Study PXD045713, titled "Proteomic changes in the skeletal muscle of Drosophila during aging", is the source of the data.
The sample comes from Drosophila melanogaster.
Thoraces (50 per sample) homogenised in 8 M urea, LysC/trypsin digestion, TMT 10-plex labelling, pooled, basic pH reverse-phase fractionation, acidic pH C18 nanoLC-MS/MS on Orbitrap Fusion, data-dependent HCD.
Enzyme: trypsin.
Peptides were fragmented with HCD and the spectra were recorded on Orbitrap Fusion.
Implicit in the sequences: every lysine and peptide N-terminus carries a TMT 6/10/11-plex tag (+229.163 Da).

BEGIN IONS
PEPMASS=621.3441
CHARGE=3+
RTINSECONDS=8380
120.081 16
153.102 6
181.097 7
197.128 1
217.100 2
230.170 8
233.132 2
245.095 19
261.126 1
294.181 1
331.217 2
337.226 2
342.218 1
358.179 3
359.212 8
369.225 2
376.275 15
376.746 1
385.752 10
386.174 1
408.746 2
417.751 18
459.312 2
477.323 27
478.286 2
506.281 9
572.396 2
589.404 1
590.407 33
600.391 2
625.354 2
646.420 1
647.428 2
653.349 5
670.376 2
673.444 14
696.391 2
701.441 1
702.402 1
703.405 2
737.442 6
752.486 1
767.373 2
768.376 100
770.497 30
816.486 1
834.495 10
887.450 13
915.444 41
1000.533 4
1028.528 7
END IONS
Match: EFFDFIPM(+15.99)LTK
Estimated confidence: very strong, 99%
Modified residues: oxidation on M8 | Calculated mass: 1861.0101 Da | Precursor error: +0.2 ppm | Share of listed intensity explained: 92% | Protein's organism: Drosophila melanogaster | Measured neutral mass: 1861.010 Da
Peak annotations: 376.275 y1, 477.323 y2, 590.407 y3, 737.442 y4, 369.225 y4 2+, 834.495 y5, 417.751 y5 2+, 359.212 b1, 506.281 b2, 653.349 b3, 768.376 b4, 915.444 b5, 1028.528 b6, 459.312 y2-H2O, 572.396 y3-H2O, 673.444 y4-CH4SO, 337.226 y4-CH4SO 2+, 770.497 y5-CH4SO, 816.486 y5-H2O, 385.752 y5-CH4SO 2+, 408.746 y5-H2O 2+, 331.217 a1, 478.286 a2, 625.354 a3, 887.450 a5, 1000.533 a6, 217.100 internal-PM(+15.99)-CO, 233.132 internal-M(+15.99)L-CO, 245.095 internal-PM(+15.99), 261.126 internal-M(+15.99)L, 358.179 internal-IPM(+15.99), 120.081 imm(F), 230.170 whole tag